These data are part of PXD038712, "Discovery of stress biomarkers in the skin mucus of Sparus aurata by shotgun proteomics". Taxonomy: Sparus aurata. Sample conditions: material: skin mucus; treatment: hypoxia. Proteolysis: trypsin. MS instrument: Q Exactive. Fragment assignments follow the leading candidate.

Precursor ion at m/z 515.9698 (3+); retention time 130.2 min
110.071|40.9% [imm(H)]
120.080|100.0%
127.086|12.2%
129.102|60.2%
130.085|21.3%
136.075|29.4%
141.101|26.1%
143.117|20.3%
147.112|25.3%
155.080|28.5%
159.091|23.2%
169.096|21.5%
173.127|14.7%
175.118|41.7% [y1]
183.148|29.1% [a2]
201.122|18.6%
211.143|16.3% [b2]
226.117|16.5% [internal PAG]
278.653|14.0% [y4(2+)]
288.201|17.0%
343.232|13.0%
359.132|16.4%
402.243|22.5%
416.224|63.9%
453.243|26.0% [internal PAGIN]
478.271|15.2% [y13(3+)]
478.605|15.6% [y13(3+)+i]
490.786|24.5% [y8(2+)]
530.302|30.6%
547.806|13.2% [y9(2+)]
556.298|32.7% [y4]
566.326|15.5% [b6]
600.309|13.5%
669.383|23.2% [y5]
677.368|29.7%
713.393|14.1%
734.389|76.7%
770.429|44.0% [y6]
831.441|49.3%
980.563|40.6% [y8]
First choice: LPAGINPLTLHIMR
Est. probability: 99%
Calculated monoisotopic mass: 1544.8861 Da
Explained intensity: 35%
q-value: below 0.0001
Source protein: WD repeat-containing protein 44 (WDR44, A0A671YKR7)
Protein positions: 373-386
Precursor neutral mass: 1544.888 Da
Residues whose order the peaks leave open: A3-I5, P7-L8, H11-M13
Probable co-eluting peptide: LKWDGLPGFQNLR/3 at m/z 515.28, with y2 (288.201); y3 (402.243); y4 (530.302); b5 (600.309); y5 (677.368); b6 (713.393); y6 (734.389); y7 (831.441)